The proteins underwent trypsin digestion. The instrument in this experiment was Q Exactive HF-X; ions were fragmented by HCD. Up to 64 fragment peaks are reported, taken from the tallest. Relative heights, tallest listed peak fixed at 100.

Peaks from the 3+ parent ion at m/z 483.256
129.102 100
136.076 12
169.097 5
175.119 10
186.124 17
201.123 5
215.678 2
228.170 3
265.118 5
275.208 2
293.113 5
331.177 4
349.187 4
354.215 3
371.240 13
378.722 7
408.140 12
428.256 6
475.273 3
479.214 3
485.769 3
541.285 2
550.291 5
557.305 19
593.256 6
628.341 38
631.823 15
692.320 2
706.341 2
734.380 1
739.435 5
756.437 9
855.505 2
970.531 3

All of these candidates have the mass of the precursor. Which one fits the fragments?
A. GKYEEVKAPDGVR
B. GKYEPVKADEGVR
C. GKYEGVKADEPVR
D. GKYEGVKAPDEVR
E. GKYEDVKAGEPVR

GKYEDVKAGEPVR, option E. Matched fragment ions of the b and y series: 8 for A, 7 for B, 8 for C, 7 for D and 16 for E.

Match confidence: 99%
Annotation:
ion	m/z
Y immonium	136.08
b2-NH3	169.10
y1	175.12
b2	186.12
internal-VK	228.17
internal-YE-CO	265.12
internal-YE	293.11
b3-H2O	331.18
b3	349.19
y3-NH3	354.22
y3	371.24
y7++	378.72
internal-YED	408.14
y8++	428.26
y9++	485.77
y10-H2O++	541.29
y10++	550.29
y5	557.31
b5	593.26
y6	628.34
y11++	631.82
b6	692.32
y7	756.44
y8	855.51
y9	970.53